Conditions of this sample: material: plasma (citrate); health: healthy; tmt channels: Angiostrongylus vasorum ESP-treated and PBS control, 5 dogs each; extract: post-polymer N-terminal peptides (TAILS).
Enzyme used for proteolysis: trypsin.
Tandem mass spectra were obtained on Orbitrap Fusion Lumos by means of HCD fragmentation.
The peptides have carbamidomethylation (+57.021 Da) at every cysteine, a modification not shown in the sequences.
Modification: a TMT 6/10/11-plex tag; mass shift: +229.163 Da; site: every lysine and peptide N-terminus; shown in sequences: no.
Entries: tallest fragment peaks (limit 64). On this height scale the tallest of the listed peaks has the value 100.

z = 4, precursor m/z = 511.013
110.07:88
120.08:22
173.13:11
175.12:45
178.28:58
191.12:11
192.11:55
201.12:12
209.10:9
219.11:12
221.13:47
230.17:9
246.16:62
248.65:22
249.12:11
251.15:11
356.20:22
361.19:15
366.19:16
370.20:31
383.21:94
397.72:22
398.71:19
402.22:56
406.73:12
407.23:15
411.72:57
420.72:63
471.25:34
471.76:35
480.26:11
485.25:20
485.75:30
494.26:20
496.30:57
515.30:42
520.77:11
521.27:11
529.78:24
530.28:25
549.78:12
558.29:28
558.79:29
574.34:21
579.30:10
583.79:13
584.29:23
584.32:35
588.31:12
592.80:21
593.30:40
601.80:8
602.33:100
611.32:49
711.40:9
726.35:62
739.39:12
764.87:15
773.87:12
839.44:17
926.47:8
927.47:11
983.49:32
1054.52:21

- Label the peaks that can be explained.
  imm H = 110.07; imm F = 120.08; internal-LS-CO = 173.13; y1 = 175.12; internal-FA-CO = 191.12; y3^2 = 192.11; internal-LS = 201.12; internal-HA = 209.10; internal-FA = 219.11; internal-TF-CO = 221.13; cleaved tag = 230.17; y2 = 246.16; y4^2 = 248.65; internal-TF = 249.12; internal-LH = 251.15; b5-H2O^2 = 361.19; y3-NH3 = 366.19; b5^2 = 370.20; y3 = 383.21; b2 = 402.22; b6-H2O^2 = 411.72; b6^2 = 420.72; b7-H2O^2 = 485.25; b7^2 = 494.26; y4 = 496.30; b3 = 515.30; b8-H2O^2 = 520.77; b8-H2O^2 iso1 = 521.27; b8^2 = 529.78; b8^2 iso1 = 530.28; b9^2 = 558.29; b9^2 iso1 = 558.79; a4 = 574.34; b4-H2O = 584.32; b10-H2O^2 = 592.80; b10^2 = 601.80; b4 = 602.33; y5 = 611.32; a5 = 711.40; y6 = 726.35; b5 = 739.39; y7 = 839.44; y8 = 926.47; y9 = 983.49; y10 = 1054.52

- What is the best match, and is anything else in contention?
  GDLSHTFAGSLDDLHAR (confidence 0.99)

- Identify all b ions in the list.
  b2, b3, b4, b5, b6, b7, b8, b9 and b10.

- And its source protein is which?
  Fibrinogen A-alpha-chain (Q28243, Canis lupus), residues 349 to 365; it is shared, with other genes numbering 1.